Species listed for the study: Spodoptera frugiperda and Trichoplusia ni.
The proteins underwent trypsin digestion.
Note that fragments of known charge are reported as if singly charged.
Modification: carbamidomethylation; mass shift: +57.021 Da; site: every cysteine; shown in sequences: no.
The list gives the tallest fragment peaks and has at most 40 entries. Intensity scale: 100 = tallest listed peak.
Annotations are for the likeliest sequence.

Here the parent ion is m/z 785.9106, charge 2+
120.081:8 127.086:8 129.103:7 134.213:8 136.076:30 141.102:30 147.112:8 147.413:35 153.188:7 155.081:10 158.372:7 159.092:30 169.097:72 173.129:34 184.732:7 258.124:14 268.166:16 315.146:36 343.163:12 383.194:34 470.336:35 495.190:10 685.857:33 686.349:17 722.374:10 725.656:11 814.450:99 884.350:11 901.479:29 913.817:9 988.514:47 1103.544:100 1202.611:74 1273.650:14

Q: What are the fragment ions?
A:
147.112	y1 +K
470.336	y4 +PIL
814.450	y7 +PSC
901.479	y8 +S
988.514	y9 +S
1103.544	y10 +D
1202.611	y11 +V
1273.650	y12 +A
685.857	y13(2+) +P
129.103	y1-H2O
173.129	a2
141.102	internal PA-CO
169.097	internal PA
268.166	internal PAV
383.194	internal PAVD

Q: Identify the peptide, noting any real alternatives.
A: SLPAVDSSPSCPILK
Est. probability: 0.99
Competing matches: -

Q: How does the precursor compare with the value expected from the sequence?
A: The error is -0.4 ppm, given a calculated m/z of 785.9109.